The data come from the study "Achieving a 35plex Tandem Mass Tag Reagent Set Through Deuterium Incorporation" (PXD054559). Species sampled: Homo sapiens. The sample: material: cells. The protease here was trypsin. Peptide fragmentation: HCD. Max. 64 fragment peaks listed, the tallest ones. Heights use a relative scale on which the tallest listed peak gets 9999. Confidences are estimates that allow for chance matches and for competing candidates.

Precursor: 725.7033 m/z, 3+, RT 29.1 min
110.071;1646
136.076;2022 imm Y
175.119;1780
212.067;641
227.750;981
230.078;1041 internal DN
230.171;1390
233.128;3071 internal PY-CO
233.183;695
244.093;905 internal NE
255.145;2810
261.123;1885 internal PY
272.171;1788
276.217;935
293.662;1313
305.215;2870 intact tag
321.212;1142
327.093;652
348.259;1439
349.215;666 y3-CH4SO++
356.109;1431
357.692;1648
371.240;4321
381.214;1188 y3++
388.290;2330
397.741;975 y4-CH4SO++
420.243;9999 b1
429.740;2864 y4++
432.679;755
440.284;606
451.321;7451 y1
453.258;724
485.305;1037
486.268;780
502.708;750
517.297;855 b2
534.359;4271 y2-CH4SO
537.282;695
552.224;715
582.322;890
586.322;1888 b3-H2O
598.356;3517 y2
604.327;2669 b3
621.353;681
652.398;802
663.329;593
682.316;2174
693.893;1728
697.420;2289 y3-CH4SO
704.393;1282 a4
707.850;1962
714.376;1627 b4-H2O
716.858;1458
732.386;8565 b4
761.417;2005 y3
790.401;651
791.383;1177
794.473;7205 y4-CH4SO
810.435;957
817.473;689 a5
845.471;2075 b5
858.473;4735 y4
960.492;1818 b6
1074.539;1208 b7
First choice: [+304.2071]-DPSQIDNNEPYM[+15.9949]K[+304.2071], 99%
Mods: a TMTpro tag on the N-terminus, oxidation on M12 and a TMTpro tag on K13 | Calculated monoisotopic mass: 2174.0811 Da | Matched intensity: 64% | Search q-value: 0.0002 | Protein: Eukaryotic translation initiation factor 3 subunit I (EIF3I, Q13347) | Location: 129-141 | Measured neutral mass: 2174.088 Da | Order not fixed by the main ion series: N8-E9